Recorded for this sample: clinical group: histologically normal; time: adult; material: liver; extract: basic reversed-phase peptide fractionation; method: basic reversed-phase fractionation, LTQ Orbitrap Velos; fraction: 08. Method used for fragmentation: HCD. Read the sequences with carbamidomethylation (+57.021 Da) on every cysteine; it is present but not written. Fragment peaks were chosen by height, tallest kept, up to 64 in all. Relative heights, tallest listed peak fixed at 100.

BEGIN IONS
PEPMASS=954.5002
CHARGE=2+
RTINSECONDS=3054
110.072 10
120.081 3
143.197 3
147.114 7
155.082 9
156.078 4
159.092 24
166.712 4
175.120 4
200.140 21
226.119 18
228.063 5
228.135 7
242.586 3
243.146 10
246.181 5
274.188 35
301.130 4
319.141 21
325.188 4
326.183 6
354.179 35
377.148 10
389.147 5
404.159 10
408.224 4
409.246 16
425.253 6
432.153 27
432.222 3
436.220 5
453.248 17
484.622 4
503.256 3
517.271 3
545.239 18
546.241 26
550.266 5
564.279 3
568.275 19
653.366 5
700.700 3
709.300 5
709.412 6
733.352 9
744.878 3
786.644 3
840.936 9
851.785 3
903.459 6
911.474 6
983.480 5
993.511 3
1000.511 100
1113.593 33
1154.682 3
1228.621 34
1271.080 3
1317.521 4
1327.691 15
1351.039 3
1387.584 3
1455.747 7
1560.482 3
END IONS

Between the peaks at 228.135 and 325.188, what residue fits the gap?
The gap is 97.053, which matches proline (P), residue mass 97.053.

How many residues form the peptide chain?
Residue count: 18.

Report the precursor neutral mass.
1906.986 Da; that is (m/z − 1.00728) times 2.

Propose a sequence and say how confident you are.
NLPGAQVDLPGLSEQDVR, probability 0.99

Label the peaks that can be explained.
int(PG) at 155.082 | y_1 at 175.120 | a_2 at 200.140 | int(PGA) at 226.119 | b_2 at 228.135 | y_2 at 274.188 | b_3 at 325.188 | int(PGAQ) at 354.179 | a_5 at 425.253 | b_5-NH3 at 436.220 | b_5 at 453.248 | y_4 at 517.271 | b_6-NH3 at 564.279 | int(PGAQVD) at 568.275 | y_6 at 733.352 | y_16++ at 840.936 | y_8 at 903.459 | y_9-NH3 at 983.480 | y_9 at 1000.511 | y_10 at 1113.593 | y_11 at 1228.621 | y_12 at 1327.691 | y_13 at 1455.747